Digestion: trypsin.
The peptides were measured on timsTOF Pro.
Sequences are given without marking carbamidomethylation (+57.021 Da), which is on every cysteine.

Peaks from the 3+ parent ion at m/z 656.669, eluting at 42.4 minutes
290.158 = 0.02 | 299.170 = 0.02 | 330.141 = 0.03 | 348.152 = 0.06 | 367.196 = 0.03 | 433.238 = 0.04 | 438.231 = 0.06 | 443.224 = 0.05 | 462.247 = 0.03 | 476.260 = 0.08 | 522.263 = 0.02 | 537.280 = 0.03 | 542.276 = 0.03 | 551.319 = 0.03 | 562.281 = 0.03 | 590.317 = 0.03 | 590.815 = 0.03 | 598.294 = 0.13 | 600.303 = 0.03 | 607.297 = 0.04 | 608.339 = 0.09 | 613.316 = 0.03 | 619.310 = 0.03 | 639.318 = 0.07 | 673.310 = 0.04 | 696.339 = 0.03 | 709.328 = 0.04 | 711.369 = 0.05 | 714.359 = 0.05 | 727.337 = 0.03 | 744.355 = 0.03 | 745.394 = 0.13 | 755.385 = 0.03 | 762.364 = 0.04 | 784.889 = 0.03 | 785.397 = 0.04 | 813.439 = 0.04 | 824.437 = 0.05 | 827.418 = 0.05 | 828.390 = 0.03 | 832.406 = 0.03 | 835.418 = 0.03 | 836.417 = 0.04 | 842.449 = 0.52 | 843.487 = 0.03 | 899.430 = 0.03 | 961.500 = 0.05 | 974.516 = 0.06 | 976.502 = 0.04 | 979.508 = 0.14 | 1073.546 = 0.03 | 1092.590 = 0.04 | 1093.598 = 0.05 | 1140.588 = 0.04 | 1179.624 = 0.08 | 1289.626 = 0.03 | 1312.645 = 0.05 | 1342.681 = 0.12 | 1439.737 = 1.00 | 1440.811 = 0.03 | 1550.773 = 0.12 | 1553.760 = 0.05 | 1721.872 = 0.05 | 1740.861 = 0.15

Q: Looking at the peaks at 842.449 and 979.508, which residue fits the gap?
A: The two peaks differ by 137.059; this matches histidine (H), residue mass 137.059.

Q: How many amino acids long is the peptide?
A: The peptide is 18 residues long.

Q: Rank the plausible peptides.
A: NLATEPYSIHPHGIAYGK - 0.99

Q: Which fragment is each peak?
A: 299.170: b3; 330.141: int. PYS-H2O; 348.152: int. PYS; 367.196: y3; 438.231: y4; 476.260: int. PHGIA; 551.319: y5; 590.317: y11++; 590.815: y11++ M+1; 598.294: int. PYSIH; 608.339: y6; 639.318: int. PHGIAY; 711.369: y13-H2O++; 745.394: y7; 784.889: y14++; 785.397: y14++ M+1; 835.418: y15++; 842.449: y8; 979.508: y9; 1092.590: y10; 1093.598: y10 M+1; 1179.624: y11; 1342.681: y12; 1439.737: y13; 1550.773: y14-H2O; 1740.861: y16

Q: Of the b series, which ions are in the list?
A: b3.

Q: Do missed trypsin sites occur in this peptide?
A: It has none.

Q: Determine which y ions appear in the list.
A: y3, y4, y5, y6, y7, y8, y9, y10, y11, y12, y13, y14, y15 and y16.